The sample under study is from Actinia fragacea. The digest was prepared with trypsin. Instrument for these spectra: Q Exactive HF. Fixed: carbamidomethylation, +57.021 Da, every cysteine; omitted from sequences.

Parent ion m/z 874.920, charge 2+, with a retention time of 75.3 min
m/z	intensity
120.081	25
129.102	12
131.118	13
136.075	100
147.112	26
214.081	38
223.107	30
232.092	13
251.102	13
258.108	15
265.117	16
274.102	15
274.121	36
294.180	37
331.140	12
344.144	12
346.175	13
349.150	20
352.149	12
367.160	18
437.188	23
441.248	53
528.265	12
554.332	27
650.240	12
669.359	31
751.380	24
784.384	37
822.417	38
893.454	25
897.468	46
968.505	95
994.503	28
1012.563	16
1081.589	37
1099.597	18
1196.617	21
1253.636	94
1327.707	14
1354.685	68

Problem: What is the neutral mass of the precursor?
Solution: Take the m/z, subtract 1.00728, multiply what remains by 2, and you get 1747.825 Da.

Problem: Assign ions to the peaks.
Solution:
m/z 120.08: F immonium
m/z 129.10: y1-H2O+
m/z 136.08: Y immonium
m/z 147.11: y1+
m/z 214.08: b3-H2O+
m/z 223.11: int(SY-CO)
m/z 232.09: b3+
m/z 251.10: int(SY)
m/z 265.12: int(YT)
m/z 274.10: int(TGD)
m/z 294.18: y2+
m/z 344.14: int(LDD)
m/z 352.15: int(SYT)
m/z 441.25: y3+
m/z 554.33: y4+
m/z 650.24: b7-H2O+
m/z 669.36: y5+
m/z 784.38: y6+
m/z 897.47: y7+
m/z 968.51: y8+
m/z 1081.59: y9+
m/z 1196.62: y10+
m/z 1253.64: y11+
m/z 1354.69: y12+

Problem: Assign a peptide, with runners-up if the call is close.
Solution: GSSYTGDIALDDIFFK (firm)